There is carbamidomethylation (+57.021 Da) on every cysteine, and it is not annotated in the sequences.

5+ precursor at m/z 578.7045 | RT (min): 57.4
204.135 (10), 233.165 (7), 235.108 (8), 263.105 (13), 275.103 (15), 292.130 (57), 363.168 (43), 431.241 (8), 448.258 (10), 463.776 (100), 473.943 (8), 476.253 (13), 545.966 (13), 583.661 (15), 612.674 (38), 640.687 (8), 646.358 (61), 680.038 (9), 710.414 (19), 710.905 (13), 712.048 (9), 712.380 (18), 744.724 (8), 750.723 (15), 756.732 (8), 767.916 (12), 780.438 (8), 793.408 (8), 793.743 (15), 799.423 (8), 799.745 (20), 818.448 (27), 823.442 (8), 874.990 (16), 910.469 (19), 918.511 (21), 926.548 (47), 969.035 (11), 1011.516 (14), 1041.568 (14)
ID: YQAIFDNTTSLTDKHLDPIRENLGK - 99%
PTMs: none; Calculated monoisotopic mass: 2888.4668 Da; Share of listed intensity explained: 76%; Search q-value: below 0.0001; From protein: Receptor-interacting serine/threonine-protein kinase 1 (RIPK1, Q13546); Protein positions: 572-596; Taxon: Homo sapiens; Neutral mass: 2888.486 Da
Marked peaks: 204.135 y2, 235.108 internal-FD-CO, 263.105 internal-FD, 275.103 b2-NH3, 292.130 b2, 363.168 b3, 431.241 y11^3+, 448.258 a4, 463.776 y8^2+, 473.943 y12^3+, 476.253 b4, 545.966 y14^3+, 583.661 y15^3+, 612.674 y16^3+, 646.358 y11^2+, 680.038 y18^3+, 710.414 y12^2+, 767.916 y13^2+, 818.448 y14^2+, 874.990 y15^2+, 918.511 y16^2+, 926.548 y8, 969.035 y17^2+, 1041.568 y9

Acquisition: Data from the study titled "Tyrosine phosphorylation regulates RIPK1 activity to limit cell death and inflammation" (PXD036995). The specimen is from Homo sapiens. The digest was prepared with trypsin. Spectra were acquired by HCD fragmentation; the instrument was Orbitrap Fusion.